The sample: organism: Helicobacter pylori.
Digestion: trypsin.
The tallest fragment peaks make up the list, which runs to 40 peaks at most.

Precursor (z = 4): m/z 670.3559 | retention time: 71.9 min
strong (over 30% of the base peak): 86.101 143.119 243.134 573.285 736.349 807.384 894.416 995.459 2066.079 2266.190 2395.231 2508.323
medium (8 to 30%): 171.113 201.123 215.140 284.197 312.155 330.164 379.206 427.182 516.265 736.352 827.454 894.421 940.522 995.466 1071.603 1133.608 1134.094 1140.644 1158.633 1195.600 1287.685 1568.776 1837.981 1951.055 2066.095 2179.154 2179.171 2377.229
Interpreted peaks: 143.119 -> a(2) | 171.113 -> b(2) | 201.123 -> int(SL) | 215.140 -> int(LT) | 243.134 -> int(IE) | 284.197 -> b(3) | 312.155 -> int(IES-H2O) | 330.164 -> int(IES) | 379.206 -> y(3) | 516.265 -> y(4) | 573.285 -> y(5) | 736.352 -> y(6) | 807.384 -> y(7) | 894.421 -> y(8) | 995.466 -> y(9) | 1133.608 -> y(20)^2 | 1195.600 -> y(11) | 1568.776 -> y(14) | 1837.981 -> y(16) | 1951.055 -> y(17) | 2066.079 -> y(18) | 2179.171 -> y(19) | 2266.190 -> y(20) | 2377.229 -> y(21)-H2O | 2395.231 -> y(21) | 2508.323 -> y(22)
Likeliest peptide: GIIESLDLLRPIYSLTSAYGHFGR [very high, 99%]
Modifications: none
Molecular formula: C123H192N32O35
Calculated mass: 2677.4228 Da
Precursor mass error: -10.6 ppm
Intensity explained: 57%
Bonds covered: 16 of 23
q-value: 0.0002
From protein: S-adenosylmethionine synthase (metK, P56460)
Protein positions: 340-363